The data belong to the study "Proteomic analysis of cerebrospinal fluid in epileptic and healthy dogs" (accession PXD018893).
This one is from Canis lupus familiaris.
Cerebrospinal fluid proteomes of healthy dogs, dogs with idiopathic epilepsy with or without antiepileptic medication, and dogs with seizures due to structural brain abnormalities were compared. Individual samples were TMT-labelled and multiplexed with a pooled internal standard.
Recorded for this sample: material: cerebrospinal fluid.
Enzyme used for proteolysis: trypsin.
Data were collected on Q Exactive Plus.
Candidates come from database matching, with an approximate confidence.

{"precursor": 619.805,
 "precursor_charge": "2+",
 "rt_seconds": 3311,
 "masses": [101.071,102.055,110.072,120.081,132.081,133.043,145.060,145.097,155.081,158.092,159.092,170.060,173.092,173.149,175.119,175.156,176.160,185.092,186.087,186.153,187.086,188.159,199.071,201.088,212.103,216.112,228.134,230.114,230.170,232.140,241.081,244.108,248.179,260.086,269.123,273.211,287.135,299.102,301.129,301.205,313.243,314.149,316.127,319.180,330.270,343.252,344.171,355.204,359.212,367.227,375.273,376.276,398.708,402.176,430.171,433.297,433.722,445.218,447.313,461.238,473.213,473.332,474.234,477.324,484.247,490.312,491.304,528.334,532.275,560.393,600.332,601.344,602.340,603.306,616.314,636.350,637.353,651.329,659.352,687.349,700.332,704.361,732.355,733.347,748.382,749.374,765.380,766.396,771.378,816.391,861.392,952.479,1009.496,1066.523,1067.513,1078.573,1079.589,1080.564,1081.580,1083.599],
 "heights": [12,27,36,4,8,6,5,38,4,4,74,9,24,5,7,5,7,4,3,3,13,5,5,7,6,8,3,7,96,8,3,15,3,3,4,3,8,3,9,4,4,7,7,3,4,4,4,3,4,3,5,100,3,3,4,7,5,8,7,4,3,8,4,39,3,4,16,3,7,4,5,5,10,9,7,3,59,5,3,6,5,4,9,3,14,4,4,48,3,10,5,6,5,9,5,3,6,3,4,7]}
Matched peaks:
| m/z | ion |
|---|---|
| 376.276 | y1 +K[TMT6plex] |
| 477.324 | y2 +T |
| 637.353 | y3 +C[Carbamidomethyl] |
| 766.396 | y4 +E |
| 952.479 | y5 +W |
| 1009.496 | y6 +G |
| 1066.523 | y7 +G |
| 173.092 | b2 +TA |
| 230.114 | b3 +G |
| 287.135 | b4 +G |
| 473.213 | b5 +W |
| 748.382 | y4-H2O |
| 749.374 | y4-NH3 |
| 155.081 | b2-H2O |
| 212.103 | b3-H2O |
| 269.123 | b4-H2O |
| 145.097 | a2 |
| 445.218 | a5 |
| 186.087 | internal-AGG |
| 216.112 | internal-GW-CO |
| 244.108 | internal-GW |
| 301.129 | internal-GGW |
| 316.127 | internal-WE |
| 430.171 | internal-GGWE |
| 102.055 | E immonium |
| 133.043 | C(cam) immonium |
| 159.092 | W immonium |
| 230.170 | whole tag |
Suggested sequence: TAGGWEC[Carbamidomethyl]TK[TMT6plex]
Probability: 99%
Mods: carbamidomethylation on C7 and a TMT 6/10/11-plex tag on K9
Elemental formula: C50[13C]4H84N13[15N]O17S
Calculated mass: 1237.5964 Da
Matched intensity: 61%
Backbone bonds with an ion: 7 of 8
From protein: Autotaxin (ENPP2, A0A8C0YTW1)
Residues: 192-200
Organism: Canis lupus
Order taken from the database: T1-A2